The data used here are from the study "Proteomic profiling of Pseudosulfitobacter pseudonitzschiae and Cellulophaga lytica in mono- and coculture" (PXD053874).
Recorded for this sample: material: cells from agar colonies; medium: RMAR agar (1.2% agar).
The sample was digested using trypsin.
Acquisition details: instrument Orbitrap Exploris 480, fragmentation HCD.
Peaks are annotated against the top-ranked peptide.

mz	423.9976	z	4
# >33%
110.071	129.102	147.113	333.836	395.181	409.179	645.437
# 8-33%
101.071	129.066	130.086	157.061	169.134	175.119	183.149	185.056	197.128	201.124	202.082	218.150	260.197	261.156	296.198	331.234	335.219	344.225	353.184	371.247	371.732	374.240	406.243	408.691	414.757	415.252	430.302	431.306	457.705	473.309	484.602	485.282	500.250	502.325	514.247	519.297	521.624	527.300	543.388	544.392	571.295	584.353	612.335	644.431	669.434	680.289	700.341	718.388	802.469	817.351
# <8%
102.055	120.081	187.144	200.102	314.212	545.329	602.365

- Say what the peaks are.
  [(147.11, "y1"), (260.20, "y2"), (187.14, "y3 2+"), (502.33, "y4"), (344.23, "y6 2+"), (802.47, "y7"), (484.60, "y13 3+"), (527.30, "y14 3+"), (129.10, "y1-H2O"), (130.09, "y1-NH3"), (669.43, "y6-H2O"), (335.22, "y6-H2O 2+"), (102.06, "imm(E)"), (110.07, "imm(H)")]

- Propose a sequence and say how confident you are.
  1. IKDLHANVDGKEILK - near certain
Likely co-fragmented peptide: SNTIVLAK/2 at m/z 423.26, with b2 202.08, y2 218.15, y3 331.23, y4 430.30, y5 543.39, y6 644.43